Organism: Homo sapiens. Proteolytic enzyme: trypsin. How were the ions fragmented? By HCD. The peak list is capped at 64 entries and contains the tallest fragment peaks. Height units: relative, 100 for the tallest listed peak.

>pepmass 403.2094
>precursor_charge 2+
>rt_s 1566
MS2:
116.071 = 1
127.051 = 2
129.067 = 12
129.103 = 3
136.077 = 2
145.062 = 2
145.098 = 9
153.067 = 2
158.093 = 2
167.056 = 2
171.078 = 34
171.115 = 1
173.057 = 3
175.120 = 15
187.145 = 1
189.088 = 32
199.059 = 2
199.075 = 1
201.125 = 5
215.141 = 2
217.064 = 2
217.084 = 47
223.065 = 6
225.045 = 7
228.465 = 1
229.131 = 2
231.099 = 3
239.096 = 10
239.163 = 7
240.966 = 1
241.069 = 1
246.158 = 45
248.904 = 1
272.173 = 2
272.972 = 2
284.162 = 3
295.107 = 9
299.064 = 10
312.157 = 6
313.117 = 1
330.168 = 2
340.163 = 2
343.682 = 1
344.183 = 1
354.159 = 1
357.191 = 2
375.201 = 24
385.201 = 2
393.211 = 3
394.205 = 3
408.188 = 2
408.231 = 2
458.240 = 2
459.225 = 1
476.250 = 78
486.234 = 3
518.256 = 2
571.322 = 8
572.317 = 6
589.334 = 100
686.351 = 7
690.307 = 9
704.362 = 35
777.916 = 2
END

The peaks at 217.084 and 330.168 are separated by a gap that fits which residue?
gap=113.084; residue=leucine or isoleucine (L/I); residue mass=113.084

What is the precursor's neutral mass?
804.404 Da, which is the difference m/z − 1.00728 multiplied by 2.

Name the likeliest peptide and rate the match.
TDLTEAR
Est. probability: 0.99

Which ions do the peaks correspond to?
mz,ion
175.120,y1+
246.158,y2+
375.201,y3+
476.250,y4+
589.334,y5+
704.362,y6+
217.084,b2+
330.168,b3+
158.093,y1-NH3+
229.131,y2-NH3+
357.191,y3-H2O+
458.240,y4-H2O+
459.225,y4-NH3+
571.322,y5-H2O+
686.351,y6-H2O+
343.682,y6-H2O++
199.075,b2-H2O+
312.157,b3-H2O+
189.088,a2+
394.205,precursor-H2O++
187.145,LT-CO internal
215.141,LT internal
231.099,TE internal
344.183,LTE internal

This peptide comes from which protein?
Homeobox protein aristaless-like 3 (ALX3, O95076), residues 190 to 196 (other genes whose proteins hold it: 1).

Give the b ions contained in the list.
b2 and b3.

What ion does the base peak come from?
m/z 589.334 = y5+; the last 5 residues (LTEAR), charge 1+.

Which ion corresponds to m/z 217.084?
The peak at m/z 217.084 is the ion b2+, which here means the first 2 residues (TD), charge 1+.